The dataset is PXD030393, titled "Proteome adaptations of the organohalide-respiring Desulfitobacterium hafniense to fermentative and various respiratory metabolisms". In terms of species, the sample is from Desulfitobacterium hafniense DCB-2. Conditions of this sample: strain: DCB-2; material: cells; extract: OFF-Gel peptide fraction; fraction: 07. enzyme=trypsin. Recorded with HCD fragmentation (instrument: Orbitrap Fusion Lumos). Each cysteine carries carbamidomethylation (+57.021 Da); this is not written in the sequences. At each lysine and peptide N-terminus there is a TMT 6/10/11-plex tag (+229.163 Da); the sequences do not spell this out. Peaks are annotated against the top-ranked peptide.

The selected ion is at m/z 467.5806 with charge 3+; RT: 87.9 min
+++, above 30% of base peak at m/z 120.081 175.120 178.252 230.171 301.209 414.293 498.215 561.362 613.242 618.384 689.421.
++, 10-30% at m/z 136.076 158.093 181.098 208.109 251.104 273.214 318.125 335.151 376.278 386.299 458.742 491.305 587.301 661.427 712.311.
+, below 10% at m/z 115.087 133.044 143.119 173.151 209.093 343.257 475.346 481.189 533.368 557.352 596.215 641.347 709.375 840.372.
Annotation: y1 +R (175.120), y2 +C (335.151), y3 +Y (498.215), y4 +D (613.242), y5 +V (712.311), y7 +GA (840.372), b1 +A (301.209), b2 +I (414.293), b3 +F (561.362), b4 +G (618.384), b5 +A (689.421), y1-NH3 (158.093), y2-NH3 (318.125), y3-NH3 (481.189), y4-NH3 (596.215), a1 (273.214), a2 (386.299), a3 (533.368), a5 (661.427), imm(F) (120.081), imm(C(cam)) (133.044), imm(Y) (136.076), whole tag (230.171)
Proposed sequence: AIFGAVDYCR (prob. 0.99)
PTMs: only the fixed ones
Elemental formula: C60[13C]4H98N15[15N]O17S
Precursor error: +5.6 ppm
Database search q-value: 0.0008
From protein: Citryl-CoA lyase (Dhaf_3086, B8G048)
Residues whose order the peaks leave open: none